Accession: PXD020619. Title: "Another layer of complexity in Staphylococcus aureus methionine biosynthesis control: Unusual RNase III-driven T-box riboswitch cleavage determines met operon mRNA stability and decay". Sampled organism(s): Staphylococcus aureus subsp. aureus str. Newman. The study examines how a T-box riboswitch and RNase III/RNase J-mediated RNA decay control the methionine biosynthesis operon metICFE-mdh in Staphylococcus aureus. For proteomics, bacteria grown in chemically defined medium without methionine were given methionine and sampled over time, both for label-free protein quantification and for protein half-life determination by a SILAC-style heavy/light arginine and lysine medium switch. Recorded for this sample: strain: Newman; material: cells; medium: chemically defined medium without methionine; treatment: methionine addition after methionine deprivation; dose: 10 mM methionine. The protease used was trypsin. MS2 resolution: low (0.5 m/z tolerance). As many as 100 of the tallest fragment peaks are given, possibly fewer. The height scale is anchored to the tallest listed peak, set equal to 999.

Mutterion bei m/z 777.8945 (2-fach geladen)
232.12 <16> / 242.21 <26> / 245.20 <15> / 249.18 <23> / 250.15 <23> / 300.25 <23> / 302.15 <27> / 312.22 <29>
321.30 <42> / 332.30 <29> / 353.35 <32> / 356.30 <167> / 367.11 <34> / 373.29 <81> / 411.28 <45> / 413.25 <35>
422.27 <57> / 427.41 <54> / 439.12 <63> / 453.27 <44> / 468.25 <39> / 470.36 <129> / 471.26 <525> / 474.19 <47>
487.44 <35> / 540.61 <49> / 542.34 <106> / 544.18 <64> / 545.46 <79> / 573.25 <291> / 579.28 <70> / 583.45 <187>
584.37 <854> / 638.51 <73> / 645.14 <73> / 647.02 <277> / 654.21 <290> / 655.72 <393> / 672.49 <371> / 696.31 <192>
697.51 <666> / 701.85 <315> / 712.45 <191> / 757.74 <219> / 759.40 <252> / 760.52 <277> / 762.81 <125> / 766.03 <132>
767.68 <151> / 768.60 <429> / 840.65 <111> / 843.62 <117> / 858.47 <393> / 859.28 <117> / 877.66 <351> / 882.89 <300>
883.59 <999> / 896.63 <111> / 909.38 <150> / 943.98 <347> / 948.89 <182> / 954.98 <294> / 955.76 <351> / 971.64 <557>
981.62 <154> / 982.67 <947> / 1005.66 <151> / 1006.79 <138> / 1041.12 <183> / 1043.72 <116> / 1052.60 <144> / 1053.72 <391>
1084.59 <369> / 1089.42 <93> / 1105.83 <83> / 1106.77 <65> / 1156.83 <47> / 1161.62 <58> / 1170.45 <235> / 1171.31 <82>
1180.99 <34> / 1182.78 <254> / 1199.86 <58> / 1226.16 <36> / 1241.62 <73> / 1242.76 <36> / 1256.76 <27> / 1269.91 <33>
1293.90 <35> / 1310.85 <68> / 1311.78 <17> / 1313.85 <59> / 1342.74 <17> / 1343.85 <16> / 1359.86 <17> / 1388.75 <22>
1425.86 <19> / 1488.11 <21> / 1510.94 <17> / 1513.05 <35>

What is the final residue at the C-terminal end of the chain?
Arginine, R.

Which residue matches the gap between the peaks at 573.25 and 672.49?
The gap is 99.24, which matches valine (V), residue mass 99.07.

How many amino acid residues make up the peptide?
14 residues in total.

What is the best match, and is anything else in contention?
MLQEAVDALIDNGR(+10.01) [firm, 99%]

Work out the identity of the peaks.
242.21 = y2, 245.20 = b2, 356.30 = y3 or b3-NH3, 373.29 = b3, 453.27 = y4-H2O, 471.26 = y4, 545.46 = a5, 573.25 = b5, 584.37 = y5, 647.02 = y12-H2O^2+, 672.49 = b6, 697.51 = y6, 712.45 = y13^2+, 768.60 = y7, 840.65 = b8-H2O, 858.47 = b8, 859.28 = b8 isotope, 883.59 = y8, 971.64 = b9, 982.67 = y9, 1053.72 = y10, 1084.59 = b10, 1182.78 = y11, 1199.86 = b11, 1293.90 = y12-NH3, 1310.85 = y12, 1311.78 = y12 isotope, 1313.85 = b12

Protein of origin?
DNA-directed RNA polymerase subunit beta' (rpoC, P0C1T4), residues 287 to 300; it is shared, with other genes numbering 1.

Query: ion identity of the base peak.
That peak, m/z 883.59, is y8: the last 8 residues (DALIDNGR), charge 1+.

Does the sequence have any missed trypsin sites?
None.

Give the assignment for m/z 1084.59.
That peak, m/z 1084.59, is b10: the first 10 residues (MLQEAVDALI), charge 1+.